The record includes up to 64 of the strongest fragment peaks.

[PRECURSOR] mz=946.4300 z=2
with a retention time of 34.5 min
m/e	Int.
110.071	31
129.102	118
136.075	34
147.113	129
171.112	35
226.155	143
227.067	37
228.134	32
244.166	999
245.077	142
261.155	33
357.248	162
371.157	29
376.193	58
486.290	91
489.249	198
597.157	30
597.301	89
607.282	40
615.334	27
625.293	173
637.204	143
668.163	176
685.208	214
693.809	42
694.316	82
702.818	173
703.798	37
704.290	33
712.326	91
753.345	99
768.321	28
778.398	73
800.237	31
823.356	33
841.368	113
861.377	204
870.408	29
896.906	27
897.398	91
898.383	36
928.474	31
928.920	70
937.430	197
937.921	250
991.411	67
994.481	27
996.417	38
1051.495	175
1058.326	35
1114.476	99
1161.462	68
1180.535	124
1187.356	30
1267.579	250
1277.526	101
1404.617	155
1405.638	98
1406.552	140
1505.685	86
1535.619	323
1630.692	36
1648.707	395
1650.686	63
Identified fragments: 147.113 is y1 +K; 244.166 is y2 +P; 357.248 is y3 +L; 486.290 is y4 +E; 615.334 is y5 +E; 778.398 is y6 +Y; 994.481 is y8 +SE; 1051.495 is y9 +G; 1180.535 is y10 +E; 1267.579 is y11 +S; 1404.617 is y12 +H; 702.818 is y12²⁺; 1505.685 is y13 +T; 753.345 is y13²⁺; 861.377 is y15²⁺ +SE; 896.906 is y16²⁺ +A; 171.112 is b2 +VA; 625.293 is b6; 712.326 is b7 +S; 841.368 is b8 +E; 898.383 is b9 +G; 1114.476 is b11 +SE; 1277.526 is b12 +Y; 1406.552 is b13 +E; 703.798 is b13²⁺; 1535.619 is b14 +E; 768.321 is b14²⁺; 1648.707 is b15 +L; 129.102 is y1-H2O; 226.155 is y2-H2O; 693.809 is y12-H2O²⁺; 607.282 is b6-H2O; 694.316 is b7-H2O; 823.356 is b8-H2O; 1630.692 is b15-H2O; 597.301 is a6; 937.430 is p-H2O²⁺; 937.921 is p-NH3²⁺; 110.071 is Imm-H; 136.075 is Imm-Y
Suggested sequence: VASETHSEGSEYEELPK - 99%
Modified residues: none
Precursor error: -1.5 ppm
Share of listed intensity explained: 75%
Observed mass: 1890.845 Da

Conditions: Taxonomy: Homo sapiens. The peptides result from digestion with trypsin. Precursor fragmentation: HCD.